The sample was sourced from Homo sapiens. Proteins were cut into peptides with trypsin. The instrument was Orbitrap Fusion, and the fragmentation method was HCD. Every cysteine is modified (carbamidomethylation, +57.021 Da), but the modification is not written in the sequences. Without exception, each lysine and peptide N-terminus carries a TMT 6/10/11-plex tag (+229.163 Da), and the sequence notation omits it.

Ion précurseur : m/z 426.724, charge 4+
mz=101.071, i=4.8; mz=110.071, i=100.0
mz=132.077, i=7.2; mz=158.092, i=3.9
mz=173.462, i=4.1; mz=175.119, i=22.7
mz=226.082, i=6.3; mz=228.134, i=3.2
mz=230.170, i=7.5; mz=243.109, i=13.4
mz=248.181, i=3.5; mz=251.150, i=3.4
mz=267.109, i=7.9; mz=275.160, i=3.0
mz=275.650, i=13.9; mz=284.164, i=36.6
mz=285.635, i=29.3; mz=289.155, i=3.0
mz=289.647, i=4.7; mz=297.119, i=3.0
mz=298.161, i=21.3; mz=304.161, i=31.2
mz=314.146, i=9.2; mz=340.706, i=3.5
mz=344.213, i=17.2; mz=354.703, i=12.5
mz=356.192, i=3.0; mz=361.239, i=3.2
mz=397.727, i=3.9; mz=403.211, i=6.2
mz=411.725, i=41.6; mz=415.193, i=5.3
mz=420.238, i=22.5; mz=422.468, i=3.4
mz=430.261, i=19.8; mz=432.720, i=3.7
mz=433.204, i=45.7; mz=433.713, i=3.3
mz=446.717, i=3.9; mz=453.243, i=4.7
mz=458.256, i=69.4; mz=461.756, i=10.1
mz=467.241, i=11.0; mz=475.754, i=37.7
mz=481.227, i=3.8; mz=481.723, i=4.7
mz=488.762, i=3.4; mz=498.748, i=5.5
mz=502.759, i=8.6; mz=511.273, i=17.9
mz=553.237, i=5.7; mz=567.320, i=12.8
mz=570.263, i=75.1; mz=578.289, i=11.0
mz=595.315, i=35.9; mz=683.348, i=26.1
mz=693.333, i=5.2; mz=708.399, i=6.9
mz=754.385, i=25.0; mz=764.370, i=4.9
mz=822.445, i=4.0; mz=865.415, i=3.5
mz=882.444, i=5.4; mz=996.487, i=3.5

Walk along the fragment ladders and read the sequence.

Precursor m/z = 426.724, charge = 4+, neutral mass = 1702.867 Da.

The y ions, taken from the C-terminus, build up from water plus a proton (19.018):
y1 175.119: +156.101 = R
y2 304.161: +129.042 = E
y3 433.204: +129.043 = E
y4 570.263: +137.059 = H
y5 683.348: +113.085 = L/I
y6 754.385: +71.037 = A
y7 882.444: +128.059 = Q
y8 996.487: +114.043 = N
Subtract the last y ion from the whole peptide (MH+): 707.39 = residues not identified by this step

b ions, from the N-terminus, starting at a proton (1.007):
b1 344.213: +343.206 = N with the terminal +229.16
b2 458.256: +114.043 = N
b3 595.315: +137.059 = H
b4 708.399: +113.084 = L/I
b5 822.445: +114.046 = N

The peptide matched here is NNHLNQAIHEER; its mass is calculated as 1702.870 Da. Caveat: nothing in these steps tells L from I.

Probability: 99%
Fragment matches: 101.071 -> imm Q | 110.071 -> imm H | 158.092 -> y1-NH3 | 175.119 -> y1 | 228.134 -> internal LN | 230.170 -> tag ion | 243.109 -> internal NQ | 251.150 -> internal HL | 267.109 -> internal HE | 285.635 -> y4²⁺ | 289.155 -> b3-H2O²⁺ | 289.647 -> b3-NH3²⁺ | 298.161 -> b3²⁺ | 304.161 -> y2 | 314.146 -> internal NQA | 344.213 -> b1 | 354.703 -> b4²⁺ | 356.192 -> internal LNQ | 403.211 -> b5-NH3²⁺ | 411.725 -> b5²⁺ | 415.193 -> y3-H2O | 422.468 -> prec-NH3⁴⁺ | 430.261 -> a2 | 432.720 -> y7-H2O²⁺ | 433.204 -> y3 | 458.256 -> b2 | 467.241 -> b6-NH3²⁺ | 475.754 -> b6²⁺ | 498.748 -> y8²⁺ | 502.759 -> b7-NH3²⁺ | 511.273 -> b7²⁺ | 553.237 -> y4-NH3 | 567.320 -> a3 | 570.263 -> y4 | 578.289 -> b3-NH3 | 595.315 -> b3 | 683.348 -> y5 | 708.399 -> b4 | 754.385 -> y6 | 822.445 -> b5 | 865.415 -> y7-NH3 | 882.444 -> y7 | 996.487 -> y8